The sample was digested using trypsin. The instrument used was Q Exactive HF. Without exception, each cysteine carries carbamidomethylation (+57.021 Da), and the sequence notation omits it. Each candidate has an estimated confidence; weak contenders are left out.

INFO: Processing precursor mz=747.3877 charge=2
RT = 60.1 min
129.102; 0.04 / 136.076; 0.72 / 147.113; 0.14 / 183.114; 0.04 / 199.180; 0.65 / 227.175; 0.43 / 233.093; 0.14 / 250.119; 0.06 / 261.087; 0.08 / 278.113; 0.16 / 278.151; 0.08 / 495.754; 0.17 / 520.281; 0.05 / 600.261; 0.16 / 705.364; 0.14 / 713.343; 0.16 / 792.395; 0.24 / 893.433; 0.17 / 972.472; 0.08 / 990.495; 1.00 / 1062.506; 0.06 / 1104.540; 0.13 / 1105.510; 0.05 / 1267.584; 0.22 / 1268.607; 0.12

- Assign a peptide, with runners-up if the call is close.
  LIYNPTSGQEIMK
Match probability: 99%

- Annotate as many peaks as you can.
  129.10 = y1-H2O, 136.08 = Y immonium, 147.11 = y1, 199.18 = a2, 227.18 = b2, 250.12 = internal YN-CO, 278.11 = internal YN, 278.15 = y2, 495.75 = y9^2, 520.28 = y4, 600.26 = internal PTSGQE, 705.36 = y6, 792.40 = y7, 893.43 = y8, 972.47 = y9-H2O, 990.50 = y9, 1104.54 = y10, 1267.58 = y11

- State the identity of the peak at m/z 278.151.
  The peak at m/z 278.151 comes from y2, that is, the last 2 residues (MK), charge 1+.

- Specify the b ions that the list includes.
  b2.